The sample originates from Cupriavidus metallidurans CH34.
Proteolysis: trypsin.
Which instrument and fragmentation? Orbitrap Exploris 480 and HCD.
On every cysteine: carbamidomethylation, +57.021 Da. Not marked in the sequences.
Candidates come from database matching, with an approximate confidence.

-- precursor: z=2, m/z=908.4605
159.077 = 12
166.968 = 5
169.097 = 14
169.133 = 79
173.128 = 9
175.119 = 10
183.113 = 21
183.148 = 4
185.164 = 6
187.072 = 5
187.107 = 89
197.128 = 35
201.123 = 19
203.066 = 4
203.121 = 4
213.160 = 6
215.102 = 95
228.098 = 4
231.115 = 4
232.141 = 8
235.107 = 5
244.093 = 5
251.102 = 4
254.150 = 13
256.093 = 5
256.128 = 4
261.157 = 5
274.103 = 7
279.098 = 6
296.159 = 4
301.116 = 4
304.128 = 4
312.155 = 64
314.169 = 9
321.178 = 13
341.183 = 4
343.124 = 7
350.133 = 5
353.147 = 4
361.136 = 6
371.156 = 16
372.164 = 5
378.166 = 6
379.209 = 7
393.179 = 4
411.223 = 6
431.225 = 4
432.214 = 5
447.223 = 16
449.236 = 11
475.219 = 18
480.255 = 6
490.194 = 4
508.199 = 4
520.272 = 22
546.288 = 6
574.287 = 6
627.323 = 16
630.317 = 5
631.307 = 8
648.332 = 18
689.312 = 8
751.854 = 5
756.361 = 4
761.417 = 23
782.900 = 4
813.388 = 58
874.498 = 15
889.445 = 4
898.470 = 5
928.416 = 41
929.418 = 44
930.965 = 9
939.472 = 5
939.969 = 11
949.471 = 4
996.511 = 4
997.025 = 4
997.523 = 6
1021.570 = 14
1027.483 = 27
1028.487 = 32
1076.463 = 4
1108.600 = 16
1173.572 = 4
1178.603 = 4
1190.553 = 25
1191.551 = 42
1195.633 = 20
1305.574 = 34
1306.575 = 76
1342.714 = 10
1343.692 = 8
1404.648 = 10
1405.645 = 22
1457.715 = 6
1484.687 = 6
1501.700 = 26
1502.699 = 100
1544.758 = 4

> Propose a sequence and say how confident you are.
LSASDFSSFLLQAQSSK
Assignment confidence: secure

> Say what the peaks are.
y3+ at 321.18; y4+ at 449.24; y5+ at 520.27; y6+ at 648.33; y7+ at 761.42; y8+ at 874.50; y9+ at 1021.57; y10+ at 1108.60; y11+ at 1195.63; y12+ at 1342.71; y13+ at 1457.72; y14+ at 1544.76; b2+ at 201.12; y4-H2O+ at 431.23; y4-NH3+ at 432.21; y6-H2O+ at 630.32; y6-NH3+ at 631.31; y10-NH3++ at 546.29; y11-NH3+ at 1178.60; b2-H2O+ at 183.11; b3-H2O+ at 254.15; b4-H2O+ at 341.18; a2+ at 173.13